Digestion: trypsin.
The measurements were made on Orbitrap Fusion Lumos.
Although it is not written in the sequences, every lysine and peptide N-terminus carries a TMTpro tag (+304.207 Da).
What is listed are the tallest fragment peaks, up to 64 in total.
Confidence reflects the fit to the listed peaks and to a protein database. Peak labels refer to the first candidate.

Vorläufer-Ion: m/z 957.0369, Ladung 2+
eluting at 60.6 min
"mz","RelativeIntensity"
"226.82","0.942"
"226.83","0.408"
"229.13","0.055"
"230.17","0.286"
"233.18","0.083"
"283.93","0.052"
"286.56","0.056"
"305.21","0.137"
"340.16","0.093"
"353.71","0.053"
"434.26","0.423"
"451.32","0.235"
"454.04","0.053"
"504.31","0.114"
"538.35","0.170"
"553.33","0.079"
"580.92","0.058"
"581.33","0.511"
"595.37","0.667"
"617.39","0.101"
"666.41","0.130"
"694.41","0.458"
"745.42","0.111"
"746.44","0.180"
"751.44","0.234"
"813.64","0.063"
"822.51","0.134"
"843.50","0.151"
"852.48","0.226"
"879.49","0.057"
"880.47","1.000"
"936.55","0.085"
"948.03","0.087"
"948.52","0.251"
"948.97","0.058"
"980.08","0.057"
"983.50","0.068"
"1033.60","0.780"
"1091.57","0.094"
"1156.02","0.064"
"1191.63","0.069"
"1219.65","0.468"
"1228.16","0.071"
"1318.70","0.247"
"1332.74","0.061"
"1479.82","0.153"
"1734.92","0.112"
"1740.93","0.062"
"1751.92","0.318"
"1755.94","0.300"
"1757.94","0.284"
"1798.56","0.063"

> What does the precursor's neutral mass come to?
A neutral mass of 1912.059 Da follows from (m/z − 1.00728) × 2.

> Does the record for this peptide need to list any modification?
No, none to report.

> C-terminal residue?
Residue: lysine (K).

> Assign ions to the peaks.
451.32 (y1), 538.35 (y2), 595.37 (y3), 822.51 (y5), 936.55 (y6), 1033.60 (y7), 1332.74 (y10), 1479.82 (y11), 434.26 (b1), 581.33 (b2), 694.41 (b3), 751.44 (b4), 880.47 (b5), 1091.57 (b7), 1318.70 (b9), 553.33 (a2), 666.41 (a3), 852.48 (a5), 948.03 (p-H2O(2+)), 948.52 (p-NH3(2+)), 340.16 (int. PNQ), 305.21 (tag ion)

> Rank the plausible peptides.
EFIGEPNQVGSK 99%

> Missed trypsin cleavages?
None were missed.

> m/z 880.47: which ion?
The annotation at m/z 880.47 is b5, which stands for the first 5 residues (EFIGE), charge 1+.

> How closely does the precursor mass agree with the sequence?
The mass error is +2.2 ppm, as the calculated m/z is 957.0348.